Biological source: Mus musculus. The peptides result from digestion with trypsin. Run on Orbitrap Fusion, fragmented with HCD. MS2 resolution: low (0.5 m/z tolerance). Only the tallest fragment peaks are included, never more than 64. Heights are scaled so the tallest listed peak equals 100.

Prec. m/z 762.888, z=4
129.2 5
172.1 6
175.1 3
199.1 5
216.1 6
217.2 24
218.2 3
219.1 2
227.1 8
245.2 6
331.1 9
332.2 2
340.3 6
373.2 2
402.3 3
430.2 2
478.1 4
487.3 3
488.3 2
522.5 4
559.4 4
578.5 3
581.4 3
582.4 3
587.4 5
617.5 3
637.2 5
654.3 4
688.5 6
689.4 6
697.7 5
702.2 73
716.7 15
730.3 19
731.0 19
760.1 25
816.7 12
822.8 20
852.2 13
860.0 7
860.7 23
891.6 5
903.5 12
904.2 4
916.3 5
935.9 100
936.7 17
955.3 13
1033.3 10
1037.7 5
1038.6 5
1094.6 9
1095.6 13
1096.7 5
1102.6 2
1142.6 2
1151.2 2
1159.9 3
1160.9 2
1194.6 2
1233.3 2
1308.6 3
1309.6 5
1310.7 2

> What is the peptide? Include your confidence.
MLPELFQDDEKAISPTSATSSGRTPLTR
Reliability: very strong, 99%

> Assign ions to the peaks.
175.1 = y1; 217.2 = a2; 227.1 = b2-H2O; 245.2 = b2; 587.4 = y5; 617.5 = y12(2+); 716.7 = y14(2+); 731.0 = y21(3+); 760.1 = y15(2+); 816.7 = y16(2+); 822.8 = y23(3+); 852.2 = y17(2+); 903.5 = y25(3+); 916.3 = y18(2+); 935.9 = y26(3+); 1095.6 = y21(2+)

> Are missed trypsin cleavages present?
Count: 2. Location: after K11 and R23.

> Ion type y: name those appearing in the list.
y1, y5, y12, y14, y15, y16, y17, y18, y21, y23, y25 and y26.

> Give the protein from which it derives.
Unconventional myosin-Va (Myo5a, Q99104), residues 587 to 614.

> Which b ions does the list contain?
b2.